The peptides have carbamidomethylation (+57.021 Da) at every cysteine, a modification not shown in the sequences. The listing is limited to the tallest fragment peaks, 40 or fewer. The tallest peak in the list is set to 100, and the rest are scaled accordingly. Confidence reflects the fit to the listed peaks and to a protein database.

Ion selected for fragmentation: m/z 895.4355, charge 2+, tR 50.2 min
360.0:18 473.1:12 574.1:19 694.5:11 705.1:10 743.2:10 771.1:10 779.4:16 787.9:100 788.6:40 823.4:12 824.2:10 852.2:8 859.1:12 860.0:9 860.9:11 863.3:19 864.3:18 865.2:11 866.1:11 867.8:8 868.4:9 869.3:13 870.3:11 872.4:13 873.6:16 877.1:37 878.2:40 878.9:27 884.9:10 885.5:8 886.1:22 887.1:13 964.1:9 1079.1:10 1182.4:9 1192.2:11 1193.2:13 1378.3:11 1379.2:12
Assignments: y3 = 360.0, y4 = 473.1, y5 = 574.1, y6 = 705.1, y8 = 863.3, y9 = 964.1, y12 = 1378.3, y14++ = 787.9, y15++ = 823.4, precursor-H2O++ = 886.1
Leading candidate: SGAPVWNNTSAMTIGQR (prob. 0.99)
Modifications: none
Chemical formula: C75H120N24O25S
Calculated monoisotopic mass: 1788.8577 Da
Intensity explained: 35%
Cleavages seen: 9 of 16
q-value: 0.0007
Precursor neutral mass: 1788.856 Da

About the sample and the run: Untargeted LC-MS runs of samples labelled Opuntia (prickly pear cactus), in two groups coded E and EndoR that were acquired on different occasions. Proteolysis was carried out with trypsin. Which fragmentation method? CID. Fragment masses are of low resolution, good to about 0.5 m/z.